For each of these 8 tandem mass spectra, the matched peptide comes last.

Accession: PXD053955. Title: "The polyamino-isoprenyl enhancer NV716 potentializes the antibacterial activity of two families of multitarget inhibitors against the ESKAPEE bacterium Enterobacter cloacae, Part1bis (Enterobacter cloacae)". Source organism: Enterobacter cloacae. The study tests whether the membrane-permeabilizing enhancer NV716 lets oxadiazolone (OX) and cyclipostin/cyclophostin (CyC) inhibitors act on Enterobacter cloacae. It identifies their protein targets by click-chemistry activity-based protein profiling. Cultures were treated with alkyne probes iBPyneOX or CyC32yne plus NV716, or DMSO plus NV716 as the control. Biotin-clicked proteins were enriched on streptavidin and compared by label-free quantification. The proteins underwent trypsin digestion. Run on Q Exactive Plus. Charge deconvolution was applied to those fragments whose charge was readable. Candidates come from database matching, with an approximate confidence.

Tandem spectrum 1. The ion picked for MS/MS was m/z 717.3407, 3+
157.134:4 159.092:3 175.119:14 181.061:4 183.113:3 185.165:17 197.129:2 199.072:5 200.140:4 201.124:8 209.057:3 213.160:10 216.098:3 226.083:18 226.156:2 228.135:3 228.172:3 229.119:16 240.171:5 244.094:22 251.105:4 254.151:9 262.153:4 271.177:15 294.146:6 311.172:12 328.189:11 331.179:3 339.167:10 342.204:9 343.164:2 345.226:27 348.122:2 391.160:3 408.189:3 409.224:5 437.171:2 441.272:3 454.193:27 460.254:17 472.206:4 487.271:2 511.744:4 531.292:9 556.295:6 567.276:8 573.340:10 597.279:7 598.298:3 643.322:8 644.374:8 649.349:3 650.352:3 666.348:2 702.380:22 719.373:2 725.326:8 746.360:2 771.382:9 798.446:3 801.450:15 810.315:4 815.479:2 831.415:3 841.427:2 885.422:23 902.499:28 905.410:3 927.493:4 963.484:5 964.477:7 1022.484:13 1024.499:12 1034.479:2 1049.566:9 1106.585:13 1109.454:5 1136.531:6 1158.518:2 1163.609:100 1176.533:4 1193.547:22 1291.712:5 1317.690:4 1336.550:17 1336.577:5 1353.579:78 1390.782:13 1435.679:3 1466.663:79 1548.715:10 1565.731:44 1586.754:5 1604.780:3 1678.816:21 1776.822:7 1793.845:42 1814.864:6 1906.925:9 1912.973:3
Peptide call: ENIDLVIC(cam)GNHNQSFFSR, 99%
Chemical formula: C92H140N28O30S; Calculated mass: 2149.0011 Da; Matched intensity: 57%; Precursor neutral mass: 2149.000 Da; Order not shown by the fragments: E1-N2
Fragment assignments: 1466.663 (y12); 1353.579 (y11); 1565.731 (y13); 1793.845 (y15); 454.193 (b4-H2O); 885.422 (y7); 244.094 (b2); 1193.547 (y10); 1678.816 (y14); 226.083 (b2-H2O); 1336.550 (y11-NH3); 185.165 (internal LV-CO); 229.119 (internal ID); 175.119 (y1); 1022.484 (y8); 328.189 (internal DLV); 213.160 (internal LV); 339.167 (b3-H2O); 1548.715 (y13-NH3); 1906.925 (y16); 771.382 (y6); 342.204 (internal IDL); 201.124 (internal ID-CO); 567.276 (b5-H2O); 725.326 (y12-NH3++); 643.322 (y5); 1776.822 (y15-NH3); 597.279 (y10++); 556.295 (y4); 1136.531 (y9); 409.224 (y3); 200.140 (internal NI-CO); 262.153 (y2); 1176.533 (y10-NH3); 472.206 (b4); 511.744 (y8++); 216.098 (a2); 441.272 (internal IDLV); 228.135 (internal NI); 666.348 (b6-H2O); 343.164 (internal NID)

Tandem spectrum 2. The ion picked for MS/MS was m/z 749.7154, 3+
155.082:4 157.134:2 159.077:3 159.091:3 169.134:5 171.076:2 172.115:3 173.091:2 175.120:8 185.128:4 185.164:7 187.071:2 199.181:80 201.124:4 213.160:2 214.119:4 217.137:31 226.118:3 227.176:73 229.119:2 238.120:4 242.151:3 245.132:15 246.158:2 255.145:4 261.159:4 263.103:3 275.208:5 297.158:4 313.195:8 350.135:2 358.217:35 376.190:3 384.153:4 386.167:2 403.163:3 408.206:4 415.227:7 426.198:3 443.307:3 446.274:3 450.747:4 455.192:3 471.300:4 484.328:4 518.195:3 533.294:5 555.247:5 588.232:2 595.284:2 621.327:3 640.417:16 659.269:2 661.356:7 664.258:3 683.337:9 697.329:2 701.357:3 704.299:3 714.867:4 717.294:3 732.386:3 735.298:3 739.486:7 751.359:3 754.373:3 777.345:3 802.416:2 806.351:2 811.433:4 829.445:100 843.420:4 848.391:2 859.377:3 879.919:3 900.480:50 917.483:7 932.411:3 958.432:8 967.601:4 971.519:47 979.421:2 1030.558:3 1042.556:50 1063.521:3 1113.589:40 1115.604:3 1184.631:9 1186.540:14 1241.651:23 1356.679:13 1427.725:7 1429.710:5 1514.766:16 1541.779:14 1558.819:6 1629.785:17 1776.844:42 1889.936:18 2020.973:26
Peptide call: LIMIFDSADGAAAAAPAQEEKK, 99%
Chemical formula: C98H159N25O33S; Calculated mass: 2246.1253 Da; Matched intensity: 75%; Precursor neutral mass: 2246.124 Da; Order not shown by the fragments: D6-S7
Fragment assignments: 829.445 (y7); 199.181 (a2); 227.176 (b2); 900.480 (y8); 1042.556 (y10); 971.519 (y9); 1776.844 (y18); 1113.589 (y11); 358.217 (b3); 217.137 (internal IM-CO); 2020.973 (y20); 1241.651 (y13); 1889.936 (y19); 1629.785 (y17); 245.132 (internal IM); 1356.679 (y14); 683.337 (internal PAQEEK); 1184.631 (y12); 415.227 (y7++); 1427.725 (y15); 661.356 (y5); 555.247 (internal PAQEE); 533.294 (y4); 275.208 (y2); 297.158 (internal PAQ); 214.119 (internal AAA); 450.747 (y8++); 471.300 (b4); 261.159 (internal IF); 811.433 (y7-H2O); 443.307 (a4); 1063.521 (b10); 426.198 (internal PAQE); 263.103 (internal FD); 376.190 (internal IFD); 732.386 (y6); 879.919 (y18-H2O++); 621.327 (y13++); 159.077 (internal SA); 802.416 (b7-H2O); 187.071 (internal AD); 350.135 (internal FDS)

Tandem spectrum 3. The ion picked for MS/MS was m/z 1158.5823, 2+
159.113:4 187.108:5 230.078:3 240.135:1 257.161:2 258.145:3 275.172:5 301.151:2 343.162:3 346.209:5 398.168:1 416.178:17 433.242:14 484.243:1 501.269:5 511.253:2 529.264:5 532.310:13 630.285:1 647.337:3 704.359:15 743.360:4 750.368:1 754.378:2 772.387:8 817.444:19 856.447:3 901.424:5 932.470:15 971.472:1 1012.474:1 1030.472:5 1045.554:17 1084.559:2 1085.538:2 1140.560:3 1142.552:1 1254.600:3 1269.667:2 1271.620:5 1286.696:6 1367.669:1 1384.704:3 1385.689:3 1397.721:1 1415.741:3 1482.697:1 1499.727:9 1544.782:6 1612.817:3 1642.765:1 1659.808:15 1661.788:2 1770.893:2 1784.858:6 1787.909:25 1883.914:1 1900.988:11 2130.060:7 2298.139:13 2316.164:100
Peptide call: SVNDIKDEEQILDLGDVSAQK, 99%
Chemical formula: C97H162N26O39; Calculated mass: 2315.1492 Da; Matched intensity: 90%; Precursor neutral mass: 2315.150 Da; Order not shown by the fragments: S1-V2, Q10-I11
Fragment assignments: 2316.164 (parent); 1787.909 (y16); 817.444 (y8); 1045.554 (y10); 416.178 (b4); 1659.808 (y15); 932.470 (y9); 704.359 (y7); 433.242 (y4); 532.310 (y5); 1900.988 (y17); 1499.727 (b13); 772.387 (b7); 2130.060 (y19); 1286.696 (y12); 1784.858 (b16); 1544.782 (y14); 501.269 (a5); 1030.472 (b9); 346.209 (y3); 901.424 (b8); 529.264 (b5); 1271.620 (b11); 187.108 (b2); 275.172 (y2); 159.113 (a2); 258.145 (y2-NH3); 1415.741 (y13); 1612.817 (b14); 1384.704 (b12); 647.337 (y6); 343.162 (internal NDI); 230.078 (internal ND); 257.161 (y2-H2O); 511.253 (b5-H2O); 1085.538 (b20++); 301.151 (b3); 1269.667 (y12-NH3); 754.378 (b7-H2O); 1770.893 (y16-NH3); 1397.721 (y13-H2O); 1883.914 (b17); 398.168 (b4-H2O); 1482.697 (b13-NH3); 1367.669 (b12-NH3); 750.368 (b13++)

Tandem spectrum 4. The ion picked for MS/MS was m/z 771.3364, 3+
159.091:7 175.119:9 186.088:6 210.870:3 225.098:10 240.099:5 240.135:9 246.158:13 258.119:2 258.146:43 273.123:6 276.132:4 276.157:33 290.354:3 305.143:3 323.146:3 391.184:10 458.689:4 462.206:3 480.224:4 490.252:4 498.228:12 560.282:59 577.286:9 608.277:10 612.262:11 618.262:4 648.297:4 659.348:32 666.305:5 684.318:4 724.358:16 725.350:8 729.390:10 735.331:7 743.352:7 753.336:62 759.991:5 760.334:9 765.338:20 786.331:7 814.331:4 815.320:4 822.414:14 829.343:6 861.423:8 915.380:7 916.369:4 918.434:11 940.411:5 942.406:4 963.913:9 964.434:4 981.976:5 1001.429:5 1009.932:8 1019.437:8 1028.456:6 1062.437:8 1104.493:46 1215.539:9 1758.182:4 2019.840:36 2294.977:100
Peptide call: QEKEDSDTFQGEGHFSVDEK, 90%
Chemical formula: C97H142N26O40; Calculated mass: 2310.9877 Da; Matched intensity: 43%; Precursor neutral mass: 2310.987 Da; Order not shown by the fragments: Q1-K3, E4-Q10, G11-E12, E19-K20
Fragment assignments: 1104.493 (y10); 258.146 (y2-H2O); 2019.840 (b18-NH3); 276.157 (y2); 765.338 (parent-H2O+++); 724.358 (y6); 498.228 (b4-NH3); 918.434 (y8); 612.262 (b5-H2O); 608.277 (y11-NH3++); 391.184 (y3); 577.286 (y5); 963.913 (y17++); 1215.539 (y11-NH3); 1062.437 (b9-H2O); 1009.932 (b18-H2O++); 861.423 (y7); 1019.437 (y18-NH3++); 915.380 (b8-H2O); 186.088 (internal QG); 240.099 (b2-H2O); 815.320 (b7-NH3); 490.252 (y4); 458.689 (b8-NH3++); 814.331 (b7-H2O); 916.369 (b8-NH3)

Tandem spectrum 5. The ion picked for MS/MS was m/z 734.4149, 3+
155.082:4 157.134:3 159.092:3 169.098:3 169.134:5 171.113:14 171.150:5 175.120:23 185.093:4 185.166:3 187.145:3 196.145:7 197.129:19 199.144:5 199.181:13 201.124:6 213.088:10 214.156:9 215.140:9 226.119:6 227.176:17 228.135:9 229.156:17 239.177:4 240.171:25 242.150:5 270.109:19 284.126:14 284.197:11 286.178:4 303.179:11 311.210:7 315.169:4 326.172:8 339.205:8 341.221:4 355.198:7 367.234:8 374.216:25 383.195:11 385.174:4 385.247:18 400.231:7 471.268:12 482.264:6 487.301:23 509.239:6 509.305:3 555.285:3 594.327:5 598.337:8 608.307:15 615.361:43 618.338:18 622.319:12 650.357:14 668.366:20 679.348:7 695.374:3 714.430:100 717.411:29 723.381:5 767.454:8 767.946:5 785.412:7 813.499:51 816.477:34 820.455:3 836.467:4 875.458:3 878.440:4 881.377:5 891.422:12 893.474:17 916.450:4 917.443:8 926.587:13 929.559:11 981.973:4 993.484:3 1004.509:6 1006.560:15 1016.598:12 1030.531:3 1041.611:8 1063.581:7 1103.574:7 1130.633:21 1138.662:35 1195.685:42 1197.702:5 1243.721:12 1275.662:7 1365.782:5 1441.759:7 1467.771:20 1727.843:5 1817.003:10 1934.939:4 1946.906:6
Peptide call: VAITPGEPAGIGPDLVVQLAQR, 99%
Chemical formula: C98H165N27O30; Calculated mass: 2200.2216 Da; Matched intensity: 59%; Precursor neutral mass: 2200.223 Da; Order not shown by the fragments: V1-A2, P5-E7, P8-A9
Fragment assignments: 714.430 (y6); 813.499 (y7); 615.361 (y5); 1195.685 (y11); 1138.662 (y10); 374.216 (y3); 487.301 (y4); 175.120 (y1); 668.366 (b7); 270.109 (internal GPD); 197.129 (internal IT-H2O); 385.247 (b4); 893.474 (b10); 1006.560 (b11); 284.126 (internal PGE); 171.113 (b2); 650.357 (b7-H2O); 926.587 (y8); 284.197 (b3); 303.179 (y2); 383.195 (internal IGPD); 213.088 (internal PD); 1817.003 (y18); 228.135 (internal VQ); 214.156 (internal QL-CO); 215.140 (internal IT); 1041.611 (y9); 339.205 (internal PAGI); 326.172 (internal PDL); 367.234 (b4-H2O); 1275.662 (b14); 1063.581 (b12); 226.119 (internal PAG); 509.239 (internal PGEPAG); 1365.782 (y13); 171.150 (internal VV-CO); 242.150 (internal QL); 199.144 (internal VV); 155.082 (internal PG); 385.174 (internal TPGE); 286.178 (internal AIT); 185.093 (internal PD-CO); 341.221 (internal VQL); 875.458 (b10-H2O); 187.145 (internal IT-CO); 169.098 (internal PA)

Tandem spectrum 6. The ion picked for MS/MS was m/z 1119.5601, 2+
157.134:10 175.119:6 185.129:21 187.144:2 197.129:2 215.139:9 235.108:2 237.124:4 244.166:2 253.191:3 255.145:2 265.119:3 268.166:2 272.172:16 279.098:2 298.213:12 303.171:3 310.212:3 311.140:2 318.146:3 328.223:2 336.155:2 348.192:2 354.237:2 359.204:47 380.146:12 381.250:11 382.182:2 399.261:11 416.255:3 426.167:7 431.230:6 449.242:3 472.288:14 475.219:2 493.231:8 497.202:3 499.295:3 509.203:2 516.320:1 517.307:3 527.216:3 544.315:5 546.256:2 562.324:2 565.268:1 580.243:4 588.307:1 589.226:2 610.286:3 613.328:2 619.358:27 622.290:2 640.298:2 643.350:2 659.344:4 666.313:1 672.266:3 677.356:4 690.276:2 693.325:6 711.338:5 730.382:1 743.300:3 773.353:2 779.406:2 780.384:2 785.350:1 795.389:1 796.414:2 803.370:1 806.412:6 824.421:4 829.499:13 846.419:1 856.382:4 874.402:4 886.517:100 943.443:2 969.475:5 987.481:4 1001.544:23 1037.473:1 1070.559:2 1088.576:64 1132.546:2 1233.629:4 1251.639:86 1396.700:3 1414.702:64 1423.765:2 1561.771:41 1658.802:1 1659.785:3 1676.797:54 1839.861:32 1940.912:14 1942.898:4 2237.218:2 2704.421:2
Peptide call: ALLTYDFYYSDGPIFISPR, 99%
Chemical formula: C108H152N22O30; Calculated mass: 2237.1045 Da; Matched intensity: 87%; Precursor neutral mass: 2237.106 Da; Order not shown by the fragments: A1-L2, P13-I14
Fragment assignments: 886.517 (y8); 1251.639 (y11); 1088.576 (y10); 1414.702 (y12); 1676.797 (y14); 359.204 (y3); 1561.771 (y13); 1839.861 (y15); 619.358 (y5); 1001.544 (y9); 185.129 (b2); 272.172 (y2); 1940.912 (y16); 472.288 (y4); 829.499 (y7); 380.146 (internal TYD); 298.213 (b3); 399.261 (b4); 381.250 (b4-H2O); 157.134 (a2); 215.139 (internal LT); 493.231 (internal LTYD); 426.167 (internal YDF); 806.412 (b7-H2O); 175.119 (y1); 969.475 (b8-H2O); 544.315 (b5-H2O); 1233.629 (y11-H2O); 677.356 (b6); 659.344 (b6-H2O); 987.481 (b8); 824.421 (b7); 237.124 (internal TY-CO); 1659.785 (y14-NH3); 265.119 (internal TY); 310.212 (internal LLT-H2O); 527.216 (internal TYDF); 1396.700 (y12-H2O); 1070.559 (y10-H2O); 348.192 (internal FIS); 255.145 (y2-NH3); 268.166 (internal GPI); 311.140 (internal FY); 197.129 (internal LT-H2O); 187.144 (internal LT-CO); 589.226 (internal YDFY); 562.324 (b5); 1132.546 (b9-H2O); 279.098 (internal YD); 328.223 (internal LLT); 1658.802 (y14-H2O)

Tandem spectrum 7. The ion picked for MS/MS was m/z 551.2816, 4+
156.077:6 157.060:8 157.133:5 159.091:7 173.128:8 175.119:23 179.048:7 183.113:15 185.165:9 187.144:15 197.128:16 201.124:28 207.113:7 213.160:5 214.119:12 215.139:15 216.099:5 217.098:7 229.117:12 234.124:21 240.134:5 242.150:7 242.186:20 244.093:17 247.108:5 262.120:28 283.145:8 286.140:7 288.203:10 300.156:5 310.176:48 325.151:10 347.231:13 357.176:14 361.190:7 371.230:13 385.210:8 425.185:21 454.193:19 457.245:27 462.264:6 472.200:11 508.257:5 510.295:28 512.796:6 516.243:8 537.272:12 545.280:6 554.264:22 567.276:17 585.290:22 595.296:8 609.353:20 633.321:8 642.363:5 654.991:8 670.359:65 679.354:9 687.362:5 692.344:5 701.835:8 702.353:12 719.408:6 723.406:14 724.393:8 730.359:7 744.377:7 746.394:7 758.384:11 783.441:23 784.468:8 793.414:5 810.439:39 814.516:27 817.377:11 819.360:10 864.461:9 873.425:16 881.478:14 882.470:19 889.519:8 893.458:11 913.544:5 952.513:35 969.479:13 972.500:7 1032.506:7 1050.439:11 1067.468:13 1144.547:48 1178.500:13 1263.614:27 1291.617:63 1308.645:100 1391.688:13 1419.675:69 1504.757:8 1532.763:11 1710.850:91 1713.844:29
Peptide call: LKEVMEYHNFQLVNFYK, 99%
Chemical formula: C104H152N24O27S; Calculated mass: 2201.0979 Da; Matched intensity: 29%; Precursor neutral mass: 2201.097 Da; Order not shown by the fragments: L1-K2, V4-N9, V13-N14, Y16-K17
Fragment assignments: 1419.675 (b11); 670.359 (y5); 1291.617 (b10); 310.176 (y2); 1144.547 (b9); 1263.614 (a10); 457.245 (y3); 783.441 (y6); 554.264 (y4-NH3); 425.185 (internal NFY); 242.186 (b2); 1391.688 (a11); 371.230 (b3); 1532.763 (b12); 1504.757 (a12); 361.190 (internal VNF)

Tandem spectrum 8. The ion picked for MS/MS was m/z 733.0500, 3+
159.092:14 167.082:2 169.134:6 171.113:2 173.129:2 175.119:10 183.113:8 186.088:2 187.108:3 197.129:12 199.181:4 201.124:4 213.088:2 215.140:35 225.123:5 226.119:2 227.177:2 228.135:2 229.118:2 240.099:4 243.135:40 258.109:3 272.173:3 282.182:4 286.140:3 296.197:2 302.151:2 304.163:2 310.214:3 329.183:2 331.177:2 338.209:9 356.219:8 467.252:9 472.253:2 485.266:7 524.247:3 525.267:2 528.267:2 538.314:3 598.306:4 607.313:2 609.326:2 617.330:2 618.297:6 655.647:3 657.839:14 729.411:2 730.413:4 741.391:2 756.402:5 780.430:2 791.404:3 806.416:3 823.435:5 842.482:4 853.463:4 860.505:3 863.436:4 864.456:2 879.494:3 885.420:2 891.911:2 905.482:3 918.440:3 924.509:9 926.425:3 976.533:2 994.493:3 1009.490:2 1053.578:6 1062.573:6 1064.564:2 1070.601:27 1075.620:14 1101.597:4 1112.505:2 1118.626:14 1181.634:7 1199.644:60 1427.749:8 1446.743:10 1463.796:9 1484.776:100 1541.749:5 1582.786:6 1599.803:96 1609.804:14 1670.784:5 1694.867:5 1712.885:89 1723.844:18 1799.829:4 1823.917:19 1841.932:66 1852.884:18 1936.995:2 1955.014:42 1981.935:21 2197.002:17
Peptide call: ELLEIDGLDEPTVEALRER, 99%
Chemical formula: C94H157N25O35; Calculated mass: 2196.1274 Da; Matched intensity: 68%; Precursor neutral mass: 2196.128 Da; Order not shown by the fragments: E1-L2, P11-R17
Fragment assignments: 1484.776 (y13); 1599.803 (y14); 1712.885 (y15); 1841.932 (y16); 1199.644 (y10); 1955.014 (y17); 243.135 (b2); 215.140 (a2); 1070.601 (y9); 1823.917 (y16-H2O); 657.839 (y11++); 175.119 (y1); 338.209 (b3-H2O); 467.252 (b4-H2O); 356.219 (b3); 183.113 (internal TV-H2O); 1427.749 (y12); 485.266 (b4); 1181.634 (y10-H2O); 1053.578 (y9-NH3); 1582.786 (y14-NH3); 225.123 (b2-H2O); 756.402 (y6-NH3); 1694.867 (y15-H2O); 201.124 (internal TV); 199.181 (internal LL-CO); 791.404 (y14-H2O++); 286.140 (internal IDG); 227.177 (internal LL); 1936.995 (y17-H2O); 173.129 (internal TV-CO); 229.118 (internal ID); 304.163 (y2); 171.113 (internal GL)